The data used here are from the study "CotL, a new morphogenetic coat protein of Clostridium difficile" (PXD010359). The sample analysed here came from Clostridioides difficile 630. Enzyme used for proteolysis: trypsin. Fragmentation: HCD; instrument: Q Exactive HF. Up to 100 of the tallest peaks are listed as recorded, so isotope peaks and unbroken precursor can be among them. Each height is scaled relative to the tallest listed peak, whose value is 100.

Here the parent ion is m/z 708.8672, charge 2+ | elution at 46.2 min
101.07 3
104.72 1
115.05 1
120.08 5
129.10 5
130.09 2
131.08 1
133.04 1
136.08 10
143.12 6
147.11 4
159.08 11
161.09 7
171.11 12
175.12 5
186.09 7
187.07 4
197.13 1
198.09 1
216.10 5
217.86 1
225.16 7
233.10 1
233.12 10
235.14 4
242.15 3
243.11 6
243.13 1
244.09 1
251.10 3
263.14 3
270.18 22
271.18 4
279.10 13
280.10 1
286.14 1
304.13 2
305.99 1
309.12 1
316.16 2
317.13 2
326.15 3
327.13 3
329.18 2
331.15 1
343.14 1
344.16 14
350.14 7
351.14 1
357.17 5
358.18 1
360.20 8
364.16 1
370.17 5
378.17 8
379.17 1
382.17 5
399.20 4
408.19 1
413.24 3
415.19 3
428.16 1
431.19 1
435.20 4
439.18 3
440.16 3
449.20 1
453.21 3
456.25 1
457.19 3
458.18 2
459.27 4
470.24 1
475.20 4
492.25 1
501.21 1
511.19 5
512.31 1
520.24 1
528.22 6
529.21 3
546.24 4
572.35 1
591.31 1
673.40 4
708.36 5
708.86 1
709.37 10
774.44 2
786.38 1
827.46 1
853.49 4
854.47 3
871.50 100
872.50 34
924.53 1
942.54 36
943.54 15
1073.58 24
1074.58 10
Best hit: TGGQMAPTTLVGQR
Confidence: very strong, 99%
Could also be: none in contention
Modified residues: none
Elemental formula: C58H101N19O20S
Error: +0.5 ppm
Intensity explained: 64%
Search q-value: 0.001
Source protein: Ferredoxin/flavodoxin oxidoreductase,beta subunit (CD630_01170, Q18CK7)
Protein positions: 128-141
Protein's organism: Clostridioides difficile
Termini: one end was not made by the enzyme
Fragment matches: 101.07 [imm Q] | 115.05 [internal-GG] | 131.08 [a2] | 159.08 [b2] | 175.12 [y1] | 186.09 [internal-GQ] | 198.09 [b3-H2O] | 216.10 [b3] | 243.11 [internal-GGQ] | 270.18 [internal-LVG] | 271.18 [internal-LVG iso1] | 316.16 [a4] | 317.13 [internal-GQM] | 326.15 [b4-H2O] | 327.13 [b4-NH3] | 331.15 [internal-QMA] | 344.16 [b4] | 360.20 [y3] | 413.24 [internal-PTTL] | 457.19 [b5-H2O] | 459.27 [y4] | 475.20 [b5] | 512.31 [internal-PTTLV] | 528.22 [b6-H2O] | 529.21 [b6-NH3] | 546.24 [b6] | 572.35 [y5] | 673.40 [y6] | 774.44 [y7] | 853.49 [y8-H2O] | 854.47 [y8-NH3] | 871.50 [y8] | 872.50 [y8 iso1] | 924.53 [y9-H2O] | 942.54 [y9] | 943.54 [y9 iso1] | 1073.58 [y10] | 1074.58 [y10 iso1]